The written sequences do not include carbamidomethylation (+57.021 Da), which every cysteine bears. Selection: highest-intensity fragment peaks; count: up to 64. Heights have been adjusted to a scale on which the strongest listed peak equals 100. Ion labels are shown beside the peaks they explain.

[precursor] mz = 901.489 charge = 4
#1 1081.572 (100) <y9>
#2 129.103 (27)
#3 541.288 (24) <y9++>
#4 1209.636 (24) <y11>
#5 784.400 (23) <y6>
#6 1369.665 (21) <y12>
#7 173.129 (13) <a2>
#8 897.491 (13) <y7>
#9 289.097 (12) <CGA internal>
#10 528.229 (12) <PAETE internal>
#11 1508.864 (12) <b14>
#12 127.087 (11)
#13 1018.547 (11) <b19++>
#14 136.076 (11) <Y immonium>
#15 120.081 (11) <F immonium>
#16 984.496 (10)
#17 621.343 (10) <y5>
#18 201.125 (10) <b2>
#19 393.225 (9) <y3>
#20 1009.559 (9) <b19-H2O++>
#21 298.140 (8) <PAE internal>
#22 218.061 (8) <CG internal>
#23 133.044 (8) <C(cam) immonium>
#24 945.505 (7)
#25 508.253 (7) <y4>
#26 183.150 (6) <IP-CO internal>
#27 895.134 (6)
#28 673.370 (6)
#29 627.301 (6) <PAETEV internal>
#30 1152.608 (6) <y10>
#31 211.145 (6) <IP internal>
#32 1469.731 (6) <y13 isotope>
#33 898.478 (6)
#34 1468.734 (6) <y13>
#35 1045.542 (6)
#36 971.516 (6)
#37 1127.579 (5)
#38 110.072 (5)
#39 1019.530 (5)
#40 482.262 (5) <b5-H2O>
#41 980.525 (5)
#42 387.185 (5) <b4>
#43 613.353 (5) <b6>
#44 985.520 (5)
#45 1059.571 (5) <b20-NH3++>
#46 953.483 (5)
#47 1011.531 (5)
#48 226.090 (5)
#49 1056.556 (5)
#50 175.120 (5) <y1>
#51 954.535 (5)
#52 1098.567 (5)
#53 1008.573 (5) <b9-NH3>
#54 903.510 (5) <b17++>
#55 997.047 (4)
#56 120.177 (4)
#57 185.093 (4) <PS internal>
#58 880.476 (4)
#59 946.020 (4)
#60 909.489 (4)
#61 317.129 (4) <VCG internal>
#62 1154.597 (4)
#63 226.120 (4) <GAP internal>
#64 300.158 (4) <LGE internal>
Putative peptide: SLGELIQK[Carbamyl]LNGAKIPAETEVVCGAPSIYLDFAR
Confidence: 55%
Runners-up: SLGELIQKLNGAK[Carbamyl]IPAETEVVCGAPSIYLDFAR - 25%
Organism: Pogona vitticeps

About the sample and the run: Organisms in this study: Anolis carolinensis and Pogona vitticeps. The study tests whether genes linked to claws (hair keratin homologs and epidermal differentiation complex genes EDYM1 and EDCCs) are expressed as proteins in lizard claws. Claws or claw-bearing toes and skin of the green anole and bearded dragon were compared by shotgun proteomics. Sample conditions: material: back skin. The protease used was trypsin. MS2 spectra: HCD, acquired on Orbitrap Exploris 480.